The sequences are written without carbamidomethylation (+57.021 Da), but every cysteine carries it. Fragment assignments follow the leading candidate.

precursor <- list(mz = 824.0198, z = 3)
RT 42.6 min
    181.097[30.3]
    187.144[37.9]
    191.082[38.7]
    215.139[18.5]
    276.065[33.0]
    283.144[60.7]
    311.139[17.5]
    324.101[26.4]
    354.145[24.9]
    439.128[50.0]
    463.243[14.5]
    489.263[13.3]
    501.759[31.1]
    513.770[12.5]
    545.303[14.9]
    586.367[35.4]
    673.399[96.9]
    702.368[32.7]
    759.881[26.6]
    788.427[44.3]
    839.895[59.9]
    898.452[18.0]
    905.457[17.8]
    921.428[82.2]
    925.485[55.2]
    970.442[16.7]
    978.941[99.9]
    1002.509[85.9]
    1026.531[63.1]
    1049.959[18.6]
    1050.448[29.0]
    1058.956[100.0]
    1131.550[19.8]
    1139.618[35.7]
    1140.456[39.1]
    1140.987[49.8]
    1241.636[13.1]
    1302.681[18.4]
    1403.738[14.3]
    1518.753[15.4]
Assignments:
m/z 586.37: y(5)
m/z 673.40: y(6) +S
m/z 788.43: y(7) +D
m/z 925.49: y(8) +H
m/z 463.24: y(8)^2+
m/z 1026.53: y(9) +T
m/z 513.77: y(9)^2+
m/z 1139.62: y(10) +L
m/z 1302.68: y(11) +Y
m/z 1403.74: y(12) +T
m/z 702.37: y(12)^2+
m/z 1518.75: y(13) +D
m/z 759.88: y(13)^2+
m/z 839.90: y(14)^2+ +C
m/z 921.43: y(15)^2+ +Y
m/z 978.94: y(16)^2+ +D
m/z 1058.96: y(17)^2+ +C
m/z 191.08: b(1) +(carb)-F
m/z 354.15: b(2) +Y
m/z 1049.96: y(17)-18^2+
m/z 1050.45: y(17)-17^2+
m/z 187.14: LT-28 internal
m/z 215.14: LT internal
m/z 276.07: CD internal
m/z 324.10: YC internal
m/z 439.13: YCD internal
Possible peptides:
1. (carb)-FYCDYCDTYLTHDSPSVRK (prob. 99%)
Theoretical neutral mass: 2469.0365 Da; Backbone bonds with an ion: 14 of 18; Organism: Homo sapiens

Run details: Material from Homo sapiens was analysed. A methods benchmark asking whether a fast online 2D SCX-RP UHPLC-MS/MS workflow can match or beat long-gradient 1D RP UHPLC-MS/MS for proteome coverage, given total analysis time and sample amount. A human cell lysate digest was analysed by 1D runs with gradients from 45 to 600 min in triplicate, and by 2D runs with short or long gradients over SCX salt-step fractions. Conditions of this sample: run type: fraction series; material: cell lysate tryptic digest; method: 2D SCX-RP UHPLC-MS/MS, short gradients; fraction: SCX 50 mM salt step. Proteins were proteolysed with trypsin. Note that fragmentation was by HCD.